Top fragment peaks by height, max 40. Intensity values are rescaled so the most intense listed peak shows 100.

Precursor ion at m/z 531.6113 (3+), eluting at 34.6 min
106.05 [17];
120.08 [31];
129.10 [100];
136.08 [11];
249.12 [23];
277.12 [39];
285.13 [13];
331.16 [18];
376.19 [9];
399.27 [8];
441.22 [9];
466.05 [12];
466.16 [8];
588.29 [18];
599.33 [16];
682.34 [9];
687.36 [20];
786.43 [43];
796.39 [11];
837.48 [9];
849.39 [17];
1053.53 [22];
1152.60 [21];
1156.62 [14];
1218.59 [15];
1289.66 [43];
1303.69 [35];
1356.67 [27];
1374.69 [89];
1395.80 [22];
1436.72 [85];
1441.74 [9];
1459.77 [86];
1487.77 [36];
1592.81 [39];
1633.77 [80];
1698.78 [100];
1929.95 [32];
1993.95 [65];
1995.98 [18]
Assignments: [(106.05, "y1"), (120.08, "imm F"), (129.10, "a2"), (136.08, "imm Y"), (441.22, "b4"), (682.34, "y6"), (796.39, "y7"), (1053.53, "y9"), (1152.60, "y10"), (1289.66, "y11"), (1356.67, "b12-H2O"), (1374.69, "b12"), (1436.72, "y12"), (1459.77, "a13"), (1487.77, "b13"), (1592.81, "prec")]
Plausible peptides:
1. GVFHVEKNGRYSIS: 0.99
PTMs: none
Molecular formula: C71H109N21O21
Calculated mass: 1591.8107 Da
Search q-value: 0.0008
Protein match: CD44 antigen (CD44, Q29423)
Residues: 32-45
Organism: Bos taurus
Measured neutral mass: 1591.812 Da
Order not shown by the fragments: G1-V2, E6-K7, G9-S12

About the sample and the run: Organism(s): Bos taurus. Take into account that no protease digestion was applied to these peptides.